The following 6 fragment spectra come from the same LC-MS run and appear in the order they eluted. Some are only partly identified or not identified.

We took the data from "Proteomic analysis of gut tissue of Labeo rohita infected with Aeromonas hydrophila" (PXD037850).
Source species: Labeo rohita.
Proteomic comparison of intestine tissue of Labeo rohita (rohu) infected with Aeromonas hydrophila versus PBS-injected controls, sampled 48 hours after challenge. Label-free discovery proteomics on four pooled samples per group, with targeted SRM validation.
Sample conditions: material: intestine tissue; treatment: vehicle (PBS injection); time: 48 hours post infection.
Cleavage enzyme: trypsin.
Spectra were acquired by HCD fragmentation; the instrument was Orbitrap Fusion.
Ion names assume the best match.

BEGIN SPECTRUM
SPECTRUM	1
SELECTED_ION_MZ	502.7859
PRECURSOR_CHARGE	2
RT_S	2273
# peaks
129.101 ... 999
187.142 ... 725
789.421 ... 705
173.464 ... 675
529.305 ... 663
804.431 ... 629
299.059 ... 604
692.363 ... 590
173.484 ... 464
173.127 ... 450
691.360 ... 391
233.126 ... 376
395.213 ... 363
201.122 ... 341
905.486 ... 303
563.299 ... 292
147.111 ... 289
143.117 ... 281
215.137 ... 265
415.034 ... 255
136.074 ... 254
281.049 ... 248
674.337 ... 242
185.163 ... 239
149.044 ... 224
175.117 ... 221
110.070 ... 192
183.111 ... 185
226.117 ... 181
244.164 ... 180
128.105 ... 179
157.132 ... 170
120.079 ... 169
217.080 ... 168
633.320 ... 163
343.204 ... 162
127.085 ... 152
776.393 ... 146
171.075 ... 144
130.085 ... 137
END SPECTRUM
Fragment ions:
ion	m/z
y1 +K	147.111
y5	563.299
y6 +Q	691.360
y7 +L	804.431
y8 +T	905.486
b2 +VT	201.122
y1-H2O	129.101
y1-NH3	130.085
b2-H2O	183.111
a2	173.127
Best candidate: VTLQTDVTK
Certainty: probable
Other possibilities: none in contention
Calculated monoisotopic mass: 1003.5550 Da; Explained intensity: 30%

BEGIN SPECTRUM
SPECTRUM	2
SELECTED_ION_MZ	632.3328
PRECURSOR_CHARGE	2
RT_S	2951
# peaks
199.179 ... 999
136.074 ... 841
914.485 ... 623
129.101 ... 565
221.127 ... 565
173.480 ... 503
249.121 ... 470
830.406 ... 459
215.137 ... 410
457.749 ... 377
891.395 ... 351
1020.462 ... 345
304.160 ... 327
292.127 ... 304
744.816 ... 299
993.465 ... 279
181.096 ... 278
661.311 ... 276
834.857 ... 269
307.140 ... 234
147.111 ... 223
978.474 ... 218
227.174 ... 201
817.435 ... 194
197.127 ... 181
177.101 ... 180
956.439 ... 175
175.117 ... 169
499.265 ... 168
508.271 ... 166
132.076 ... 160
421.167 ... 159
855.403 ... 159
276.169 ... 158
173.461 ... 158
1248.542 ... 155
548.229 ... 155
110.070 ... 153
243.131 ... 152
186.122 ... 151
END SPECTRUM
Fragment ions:
ion	m/z
y1 +K	147.111
y8	817.435
y9 +P	914.485
y9++	457.749
y10++ +T	508.271
b2 +TF	249.121
y1-H2O	129.101
y10-H2O++	499.265
a2	221.127
Best candidate: TFTPGAALQTEK
Certainty: likely
Other possibilities: none in contention

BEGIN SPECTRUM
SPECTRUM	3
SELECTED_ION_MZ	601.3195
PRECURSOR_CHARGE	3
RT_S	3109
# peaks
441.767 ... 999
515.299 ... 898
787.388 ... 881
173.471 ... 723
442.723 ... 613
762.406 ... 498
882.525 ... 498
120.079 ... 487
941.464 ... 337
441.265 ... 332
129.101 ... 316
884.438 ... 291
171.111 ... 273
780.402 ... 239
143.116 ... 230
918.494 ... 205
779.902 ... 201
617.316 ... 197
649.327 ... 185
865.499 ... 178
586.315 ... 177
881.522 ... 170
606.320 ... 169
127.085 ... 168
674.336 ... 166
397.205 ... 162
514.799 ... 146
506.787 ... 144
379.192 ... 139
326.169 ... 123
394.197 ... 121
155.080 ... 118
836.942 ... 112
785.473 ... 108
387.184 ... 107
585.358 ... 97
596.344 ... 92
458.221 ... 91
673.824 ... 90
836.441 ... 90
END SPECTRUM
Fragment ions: no ion series assigned
Best candidate: no peptide assigned

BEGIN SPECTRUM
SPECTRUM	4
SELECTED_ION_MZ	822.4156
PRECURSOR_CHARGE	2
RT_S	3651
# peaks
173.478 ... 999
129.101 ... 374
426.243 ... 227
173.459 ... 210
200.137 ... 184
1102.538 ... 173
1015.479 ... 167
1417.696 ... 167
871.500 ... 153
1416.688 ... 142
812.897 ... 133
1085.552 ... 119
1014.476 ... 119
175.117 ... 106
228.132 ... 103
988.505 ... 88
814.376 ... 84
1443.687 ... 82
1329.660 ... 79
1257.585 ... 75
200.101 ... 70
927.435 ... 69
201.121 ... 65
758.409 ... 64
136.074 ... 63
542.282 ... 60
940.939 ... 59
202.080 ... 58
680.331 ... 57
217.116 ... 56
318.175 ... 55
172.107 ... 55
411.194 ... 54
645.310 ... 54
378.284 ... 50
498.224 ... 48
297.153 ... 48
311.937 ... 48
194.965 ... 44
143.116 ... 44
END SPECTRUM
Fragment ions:
ion	m/z
y1 +R	175.117
y6	758.409
y8 +TE	988.505
y9 +N	1102.538
y11 +NI	1329.660
y12 +S	1416.688
b2 +NL	228.132
b5 +SNI	542.282
b3-H2O	297.153
b4-H2O	411.194
a2	200.137
y12 iso1	1417.696
Best candidate: NLSNINTELQDVQR
Certainty: probable
Other possibilities: none in contention
Calculated monoisotopic mass: 1642.8275 Da; Explained intensity: 26%

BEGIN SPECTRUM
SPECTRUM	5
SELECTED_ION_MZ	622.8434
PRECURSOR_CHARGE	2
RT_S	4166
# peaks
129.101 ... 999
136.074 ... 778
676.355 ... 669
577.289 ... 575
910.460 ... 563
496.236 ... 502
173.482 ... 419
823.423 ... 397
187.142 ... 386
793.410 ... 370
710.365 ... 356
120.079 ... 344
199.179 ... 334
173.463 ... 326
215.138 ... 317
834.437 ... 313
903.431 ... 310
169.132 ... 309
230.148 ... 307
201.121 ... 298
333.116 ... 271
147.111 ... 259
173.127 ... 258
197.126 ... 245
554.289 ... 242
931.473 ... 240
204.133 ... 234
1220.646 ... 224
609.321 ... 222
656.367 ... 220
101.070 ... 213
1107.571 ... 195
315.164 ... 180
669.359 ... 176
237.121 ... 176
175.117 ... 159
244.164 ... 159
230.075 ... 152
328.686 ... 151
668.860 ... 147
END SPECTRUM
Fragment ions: no ion series assigned
Best candidate: no confident match

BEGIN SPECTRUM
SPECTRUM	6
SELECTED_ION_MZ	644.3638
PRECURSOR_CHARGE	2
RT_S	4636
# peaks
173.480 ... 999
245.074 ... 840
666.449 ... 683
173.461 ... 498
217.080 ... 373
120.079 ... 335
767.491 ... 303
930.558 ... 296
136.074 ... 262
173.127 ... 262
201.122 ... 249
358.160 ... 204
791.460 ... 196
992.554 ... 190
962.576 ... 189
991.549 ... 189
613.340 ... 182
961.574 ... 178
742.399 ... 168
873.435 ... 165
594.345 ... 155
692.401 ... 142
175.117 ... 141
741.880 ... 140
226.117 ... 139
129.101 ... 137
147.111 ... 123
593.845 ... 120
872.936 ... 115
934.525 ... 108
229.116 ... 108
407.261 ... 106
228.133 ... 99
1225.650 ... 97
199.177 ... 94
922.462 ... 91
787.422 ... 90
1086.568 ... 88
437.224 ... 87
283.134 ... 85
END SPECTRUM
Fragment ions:
ion	m/z
y1 +K	147.111
y6	666.449
y7 +T	767.491
y8 +Y	930.558
b2 +DE	245.074
b3 +I	358.160
y1-H2O	129.101
a2	217.080
int. PPIV	407.261
immonium Y	136.074
Best candidate: DEIYTPPIVLK
Certainty: probable
Other possibilities: none in contention
Calculated monoisotopic mass: 1286.7122 Da; Explained intensity: 37%